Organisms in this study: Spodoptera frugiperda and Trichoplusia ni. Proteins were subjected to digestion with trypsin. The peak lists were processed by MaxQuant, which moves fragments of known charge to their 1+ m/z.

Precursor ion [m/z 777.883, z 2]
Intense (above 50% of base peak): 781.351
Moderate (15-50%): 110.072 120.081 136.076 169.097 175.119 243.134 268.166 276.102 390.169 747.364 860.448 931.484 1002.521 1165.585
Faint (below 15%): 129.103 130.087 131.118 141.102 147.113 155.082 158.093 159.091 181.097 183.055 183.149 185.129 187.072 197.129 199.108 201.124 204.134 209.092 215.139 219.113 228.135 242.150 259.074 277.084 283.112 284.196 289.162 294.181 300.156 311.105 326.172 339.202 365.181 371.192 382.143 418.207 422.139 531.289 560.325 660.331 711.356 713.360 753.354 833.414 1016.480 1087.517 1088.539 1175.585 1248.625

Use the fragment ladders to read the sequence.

The 2+ precursor ion, m/z 777.883, has neutral mass 1553.751 Da.

With water plus a proton (19.018) as the starting point, the y ladder from the C-terminus reads:
y1 175.119: +156.101 = R
y2 289.162: +114.043 = N
y3 418.207: +129.045 = E
y4 531.289: +113.082 = L/I
y5 660.331: +129.042 = E
y6 747.364: +87.033 = S
y7 860.448: +113.084 = L/I
y8 931.484: +71.036 = A
y9 1002.521: +71.037 = A
y10 1165.585: +163.064 = Y
From the last y ion to the intact peptide (MH+): 389.17 = residues left unassigned

b series, N-terminal residue first, counted from a proton (1.007):
b2 243.134: +242.127 = a gap that could be E + L/I, or K + N
b3 390.169: +147.035 = M(+15.99)

Together the steps give [242.127 Da]M[+15.9949]YAALSELENR, with each open stretch written as its mass. I and L are not distinguished.

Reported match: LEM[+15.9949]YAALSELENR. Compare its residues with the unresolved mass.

The gap of 242.127 is LE, calculated 242.127.
Whole peptide: calculated 1553.740 Da, measured 1553.751.

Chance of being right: 90%
Annotated peaks: y1+ (175.119), y2+ (289.162), y3+ (418.207), y4+ (531.289), y5+ (660.331), y6+ (747.364), y7+ (860.448), y8+ (931.484), y9+ (1002.521), y10+ (1165.585), b2+ (243.134), b3+ (390.169), y1-NH3+ (158.093), y6-H2O++ (365.181), y11-CH4SO+ (1248.625), b3-CH4SO+ (326.172), a2+ (215.139), internal M[+15.9949]YA (382.143), imm(Y) (136.076)